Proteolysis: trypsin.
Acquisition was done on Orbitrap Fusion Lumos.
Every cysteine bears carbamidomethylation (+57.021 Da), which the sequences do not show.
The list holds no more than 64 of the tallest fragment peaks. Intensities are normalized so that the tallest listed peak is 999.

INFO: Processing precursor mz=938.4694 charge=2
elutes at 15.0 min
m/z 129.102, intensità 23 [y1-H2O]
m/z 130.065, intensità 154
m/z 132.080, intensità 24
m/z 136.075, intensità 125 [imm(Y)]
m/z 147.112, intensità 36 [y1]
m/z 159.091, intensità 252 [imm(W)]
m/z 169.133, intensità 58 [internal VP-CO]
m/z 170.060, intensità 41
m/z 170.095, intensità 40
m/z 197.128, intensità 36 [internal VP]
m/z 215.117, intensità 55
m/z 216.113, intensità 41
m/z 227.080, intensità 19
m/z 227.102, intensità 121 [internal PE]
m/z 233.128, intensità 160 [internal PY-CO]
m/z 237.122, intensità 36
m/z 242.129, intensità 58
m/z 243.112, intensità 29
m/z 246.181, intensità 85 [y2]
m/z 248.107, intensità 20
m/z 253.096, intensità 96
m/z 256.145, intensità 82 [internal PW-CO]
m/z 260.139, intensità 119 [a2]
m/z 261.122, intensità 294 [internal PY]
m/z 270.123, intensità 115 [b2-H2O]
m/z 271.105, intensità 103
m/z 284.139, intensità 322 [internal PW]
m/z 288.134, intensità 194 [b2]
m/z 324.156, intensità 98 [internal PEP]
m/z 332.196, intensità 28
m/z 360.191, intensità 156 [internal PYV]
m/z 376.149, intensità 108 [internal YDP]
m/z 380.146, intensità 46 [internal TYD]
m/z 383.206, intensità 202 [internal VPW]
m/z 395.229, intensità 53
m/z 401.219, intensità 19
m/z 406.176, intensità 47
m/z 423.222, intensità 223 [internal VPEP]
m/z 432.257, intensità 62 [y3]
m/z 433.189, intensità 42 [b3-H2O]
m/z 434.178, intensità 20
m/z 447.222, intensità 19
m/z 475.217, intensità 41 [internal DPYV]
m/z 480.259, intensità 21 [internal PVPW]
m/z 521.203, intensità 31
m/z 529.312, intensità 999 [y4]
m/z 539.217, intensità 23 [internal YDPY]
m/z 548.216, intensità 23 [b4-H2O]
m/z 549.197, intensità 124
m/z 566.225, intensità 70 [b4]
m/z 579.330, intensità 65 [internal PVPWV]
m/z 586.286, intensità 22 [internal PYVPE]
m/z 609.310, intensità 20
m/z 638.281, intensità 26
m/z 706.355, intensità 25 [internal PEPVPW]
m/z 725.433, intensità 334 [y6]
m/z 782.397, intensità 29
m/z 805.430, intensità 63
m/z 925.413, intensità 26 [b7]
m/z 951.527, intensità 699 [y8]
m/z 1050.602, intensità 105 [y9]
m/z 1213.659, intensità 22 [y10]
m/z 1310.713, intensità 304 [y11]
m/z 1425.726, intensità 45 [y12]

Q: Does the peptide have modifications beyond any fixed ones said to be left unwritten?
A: No.

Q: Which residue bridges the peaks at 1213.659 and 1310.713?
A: The separation is 97.054, consistent with proline (P) at residue mass 97.053.

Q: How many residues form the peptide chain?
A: It contains 15 residues.

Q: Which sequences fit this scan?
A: WTYDPYVPEPVPWVK
Estimated confidence: very high, 99%
Could also be: none in contention

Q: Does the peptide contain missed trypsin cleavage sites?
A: Zero missed sites.

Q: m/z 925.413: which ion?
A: m/z 925.413 is identified as b7, representing the first 7 residues (WTYDPYV), charge 1+.

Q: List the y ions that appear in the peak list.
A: y1, y2, y3, y4, y6, y8, y9, y10, y11 and y12.